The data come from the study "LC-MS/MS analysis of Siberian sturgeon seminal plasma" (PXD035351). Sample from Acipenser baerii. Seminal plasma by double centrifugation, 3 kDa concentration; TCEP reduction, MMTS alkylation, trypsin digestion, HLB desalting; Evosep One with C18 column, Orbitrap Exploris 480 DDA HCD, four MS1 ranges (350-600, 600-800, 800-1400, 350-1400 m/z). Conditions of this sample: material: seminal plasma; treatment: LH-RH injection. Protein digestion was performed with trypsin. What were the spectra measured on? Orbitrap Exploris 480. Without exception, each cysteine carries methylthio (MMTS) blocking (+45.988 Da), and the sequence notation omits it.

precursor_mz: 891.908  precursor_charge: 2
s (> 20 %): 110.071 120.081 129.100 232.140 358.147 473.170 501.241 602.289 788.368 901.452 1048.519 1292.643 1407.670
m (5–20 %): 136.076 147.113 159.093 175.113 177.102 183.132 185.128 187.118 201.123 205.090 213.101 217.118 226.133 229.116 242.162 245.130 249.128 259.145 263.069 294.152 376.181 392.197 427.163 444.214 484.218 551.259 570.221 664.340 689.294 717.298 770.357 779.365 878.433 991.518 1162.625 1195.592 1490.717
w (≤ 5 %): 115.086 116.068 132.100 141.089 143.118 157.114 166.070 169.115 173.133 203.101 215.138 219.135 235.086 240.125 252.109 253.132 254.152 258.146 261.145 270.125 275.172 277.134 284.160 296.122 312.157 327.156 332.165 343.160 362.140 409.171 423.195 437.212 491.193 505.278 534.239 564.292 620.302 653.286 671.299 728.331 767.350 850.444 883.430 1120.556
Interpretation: EVM[+15.9949]DPFFLWTGPDGR, 99%
Bonds covered: 10 of 14; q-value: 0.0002
Peaks accounted for:
m/z 1292.64: y11
m/z 788.37: y7
m/z 901.45: y8
m/z 1048.52: y9
m/z 602.29: y6
m/z 501.24: y5
m/z 358.15: b3-H2O
m/z 120.08: Imm-F
m/z 1407.67: y12
m/z 232.14: y2
m/z 473.17: b4-H2O
m/z 1195.59: y10
m/z 201.12: a2
m/z 263.07: internal M[+15.9949]D
m/z 570.22: b5-H2O
m/z 245.13: internal PF
m/z 392.20: internal PFF
m/z 159.09: Imm-W
m/z 229.12: b2
m/z 770.36: y7-H2O
m/z 484.22: y5-NH3
m/z 505.28: internal PFFL
m/z 671.30: b6-CH4SO
m/z 312.16: b3-CH4SO
m/z 362.14: internal VM[+15.9949]D